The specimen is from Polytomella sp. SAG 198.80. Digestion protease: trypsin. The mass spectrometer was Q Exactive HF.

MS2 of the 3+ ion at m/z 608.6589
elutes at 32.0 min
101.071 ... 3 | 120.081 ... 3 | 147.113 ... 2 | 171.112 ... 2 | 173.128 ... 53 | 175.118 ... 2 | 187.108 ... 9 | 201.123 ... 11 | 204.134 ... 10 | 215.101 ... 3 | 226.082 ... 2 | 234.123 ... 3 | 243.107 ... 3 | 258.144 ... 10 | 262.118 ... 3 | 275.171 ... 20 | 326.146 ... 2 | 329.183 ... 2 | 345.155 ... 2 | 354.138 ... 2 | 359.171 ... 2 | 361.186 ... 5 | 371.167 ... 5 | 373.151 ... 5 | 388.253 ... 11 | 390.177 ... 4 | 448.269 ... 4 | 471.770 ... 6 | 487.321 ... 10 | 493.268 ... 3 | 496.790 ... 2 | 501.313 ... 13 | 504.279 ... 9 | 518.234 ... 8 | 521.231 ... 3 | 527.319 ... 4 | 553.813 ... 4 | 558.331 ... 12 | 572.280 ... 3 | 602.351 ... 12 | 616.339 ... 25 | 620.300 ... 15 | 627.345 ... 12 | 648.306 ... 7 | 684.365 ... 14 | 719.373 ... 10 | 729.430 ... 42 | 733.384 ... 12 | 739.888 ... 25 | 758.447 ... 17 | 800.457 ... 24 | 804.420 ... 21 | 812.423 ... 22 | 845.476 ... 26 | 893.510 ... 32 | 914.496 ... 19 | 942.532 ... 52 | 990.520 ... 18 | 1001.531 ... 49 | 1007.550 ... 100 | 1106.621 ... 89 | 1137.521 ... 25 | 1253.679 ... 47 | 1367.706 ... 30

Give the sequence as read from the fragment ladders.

The neutral mass is 1822.955 Da for the 3+ precursor at m/z 608.6589.

Series: y; read from: C-terminus; start: water plus a proton (19.018):
y1 147.113: +128.095 = K
y2 204.134: +57.021 = G
y3 275.171: +71.037 = A
y4 388.253: +113.082 = L/I
y5 487.321: +99.068 = V
y6 602.351: +115.030 = D
y8 893.510: +291.159 = a mass that would fit K + Y
y9 1007.550: +114.040 = N
y10 1106.621: +99.071 = V
y11 1253.679: +147.058 = F
y12 1367.706: +114.027 = N
Spacing between the final y ion and MH+: 456.26 = an open gap

Reading from the N-terminal end, the b series starts at a proton (1.007):
b2 201.123: +200.116 = a mass that would fit L/I + S, or T + V
b3 258.144: +57.021 = G
b4 329.183: +71.039 = A

The complement of y 1367.706 lies 128.08 from b 329.183: Q

From these steps alone: (200.116 Da)GAQNFVN(291.159 Da)DVLAGK. Any L could be I.

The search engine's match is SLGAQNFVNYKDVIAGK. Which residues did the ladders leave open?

200.116 = SL (calculated 200.116)
291.159 = YK (calculated 291.158)
Whole peptide: calculated 1822.958 Da, measured 1822.955.

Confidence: 99%
Peak labels:
- immonium Q, 101.071
- immonium F, 120.081
- y1, 147.113
- internal LG, 171.112
- a2, 173.128
- y2-NH3, 187.108
- b2, 201.123
- y2, 204.134
- internal DV, 215.101
- internal NF-CO, 234.123
- internal QN, 243.107
- b3, 258.144
- internal NF, 262.118
- y3, 275.171
- b4, 329.183
- internal NFV, 361.186
- internal GAQN, 371.167
- y4, 388.253
- internal QNF, 390.177
- y5, 487.321
- y9(2+), 504.279
- internal NYKD, 521.231
- y10(2+), 553.813
- y6, 602.351
- y11(2+), 627.345
- y12(2+), 684.365
- y13-NH3(2+), 739.888
- y15(2+), 812.423
- y8, 893.510
- y9-NH3, 990.520
- y9, 1007.550
- y10, 1106.621
- y11, 1253.679
- y12, 1367.706